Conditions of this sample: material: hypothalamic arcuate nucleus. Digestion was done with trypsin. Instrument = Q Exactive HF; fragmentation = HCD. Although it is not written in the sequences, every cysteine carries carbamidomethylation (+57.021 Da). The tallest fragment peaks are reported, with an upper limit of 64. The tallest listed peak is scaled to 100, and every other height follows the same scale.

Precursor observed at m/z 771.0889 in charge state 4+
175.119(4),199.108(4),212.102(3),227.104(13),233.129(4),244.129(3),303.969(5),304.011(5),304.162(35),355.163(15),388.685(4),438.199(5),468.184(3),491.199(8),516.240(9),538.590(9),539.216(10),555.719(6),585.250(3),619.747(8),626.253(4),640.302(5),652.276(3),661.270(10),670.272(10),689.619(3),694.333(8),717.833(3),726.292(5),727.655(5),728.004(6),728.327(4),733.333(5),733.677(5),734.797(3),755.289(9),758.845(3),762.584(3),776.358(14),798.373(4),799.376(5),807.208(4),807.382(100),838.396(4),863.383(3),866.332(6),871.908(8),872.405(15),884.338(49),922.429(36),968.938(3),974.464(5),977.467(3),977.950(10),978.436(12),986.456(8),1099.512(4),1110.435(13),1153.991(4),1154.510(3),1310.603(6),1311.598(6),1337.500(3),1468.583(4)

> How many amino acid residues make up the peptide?
27 residues long.

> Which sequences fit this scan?
- AGDSHASEEPEQTEPEQREPTPYPDER	confident

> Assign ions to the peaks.
m/z 175.119: y1
m/z 199.108: internal PT
m/z 227.104: internal EP
m/z 304.162: y2
m/z 355.163: internal PEQ
m/z 388.685: y6 2+
m/z 468.184: b5
m/z 491.199: b10 2+
m/z 516.240: y4
m/z 538.590: y13 3+
m/z 539.216: b6
m/z 555.719: b11 2+
m/z 585.250: internal PEQTE
m/z 619.747: b12 2+
m/z 626.253: b7
m/z 640.302: internal PEQRE
m/z 661.270: b13-H2O 2+
m/z 670.272: b13 2+
m/z 694.333: y11 2+
m/z 726.292: b14-NH3 2+
m/z 733.333: y18 3+
m/z 734.797: b14 2+
m/z 755.289: b8
m/z 758.845: y12 2+
m/z 776.358: y6
m/z 798.373: y13-H2O 2+
m/z 807.382: y13 2+
m/z 863.383: y14-NH3 2+
m/z 866.332: b9-H2O
m/z 871.908: y14 2+
m/z 872.405: y14 2+ 13C
m/z 884.338: b9
m/z 922.429: y15 2+
m/z 974.464: y8
m/z 977.950: y16-NH3 2+
m/z 986.456: y16 2+
m/z 1099.512: y18 2+
m/z 1110.435: b11
m/z 1468.583: b14

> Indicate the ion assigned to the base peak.
m/z 807.382 = y13 2+; the last 13 residues (PEQREPTPYPDER), charge 2+.

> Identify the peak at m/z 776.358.
m/z 776.358 is assigned as y6, that is, the last 6 residues (PYPDER), charge 1+.

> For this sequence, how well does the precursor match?
The deviation from the calculated m/z of 771.0881 is +1.1 ppm.